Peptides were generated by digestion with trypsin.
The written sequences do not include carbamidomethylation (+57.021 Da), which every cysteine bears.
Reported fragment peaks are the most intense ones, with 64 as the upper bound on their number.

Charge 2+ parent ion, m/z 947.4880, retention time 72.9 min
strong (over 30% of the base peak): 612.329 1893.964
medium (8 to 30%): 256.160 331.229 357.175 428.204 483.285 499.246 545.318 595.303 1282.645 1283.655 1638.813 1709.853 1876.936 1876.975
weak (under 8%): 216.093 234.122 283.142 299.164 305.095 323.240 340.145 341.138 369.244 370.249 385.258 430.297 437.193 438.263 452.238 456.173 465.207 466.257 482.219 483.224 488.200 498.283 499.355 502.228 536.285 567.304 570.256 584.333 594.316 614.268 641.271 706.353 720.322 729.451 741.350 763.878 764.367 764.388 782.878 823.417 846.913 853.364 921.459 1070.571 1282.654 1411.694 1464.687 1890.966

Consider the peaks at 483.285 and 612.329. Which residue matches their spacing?
Observed difference: 129.044. Matching residue: glutamate (E). Residue mass: 129.043.

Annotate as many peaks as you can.
331.23,y_3
430.30,y_4
729.45,y_7
1070.57,y_10
1282.65,y_12
1411.69,y_13
706.35,y_13++
1638.81,y_15
1709.85,y_16
369.24,b_4
483.29,b_5
612.33,b_6
921.46,b_9
1464.69,b_14
846.91,y_16-NH3++
466.26,b_5-NH3
594.32,b_6-H2O
595.30,b_6-NH3
1893.96,precursor
357.18,internal-LNE
456.17,internal-NEPD
641.27,internal-PEDAID

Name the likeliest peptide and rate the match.
AIALNEPDPEDAIDVLAK
Conf.: 99%
Alternative assignments: nothing close

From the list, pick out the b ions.
b4, b5, b6, b9 and b14.

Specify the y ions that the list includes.
y3, y4, y7, y10, y12, y13, y15 and y16.

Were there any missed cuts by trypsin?
None were missed.